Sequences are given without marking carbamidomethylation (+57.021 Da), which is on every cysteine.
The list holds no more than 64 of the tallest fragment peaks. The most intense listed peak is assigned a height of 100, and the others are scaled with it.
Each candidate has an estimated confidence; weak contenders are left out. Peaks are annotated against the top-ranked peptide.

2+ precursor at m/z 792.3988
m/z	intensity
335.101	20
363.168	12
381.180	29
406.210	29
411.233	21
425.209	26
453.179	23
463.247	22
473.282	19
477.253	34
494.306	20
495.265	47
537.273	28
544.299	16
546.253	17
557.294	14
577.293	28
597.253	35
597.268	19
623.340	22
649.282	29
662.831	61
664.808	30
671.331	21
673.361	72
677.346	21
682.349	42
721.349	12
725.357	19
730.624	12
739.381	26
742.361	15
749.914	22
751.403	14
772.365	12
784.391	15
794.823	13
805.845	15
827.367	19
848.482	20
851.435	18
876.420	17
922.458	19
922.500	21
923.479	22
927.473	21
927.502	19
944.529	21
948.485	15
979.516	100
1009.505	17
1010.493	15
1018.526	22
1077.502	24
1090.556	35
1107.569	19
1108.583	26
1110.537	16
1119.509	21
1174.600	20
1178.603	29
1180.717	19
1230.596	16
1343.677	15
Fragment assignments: 363.168 = internal YAQ, 494.306 = y(4), 623.340 = y(5), 662.831 = y(11)-NH3++, 671.331 = y(11)++, 751.403 = y(6), 979.516 = y(8), 1090.556 = y(9)-NH3, 1107.569 = y(9), 1178.603 = y(10)
Best match: LEYAQDLQEVFTK
P(correct): 99%
Also possible: none close
PTMs: none | Formula: C72H110N16O24 | Mass error: -3.1 ppm | Bonds covered: 7 of 12 | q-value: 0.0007 | Precursor neutral mass: 1582.783 Da

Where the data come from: The proteins had been digested by trypsin. Acquisition was done on timsTOF Pro.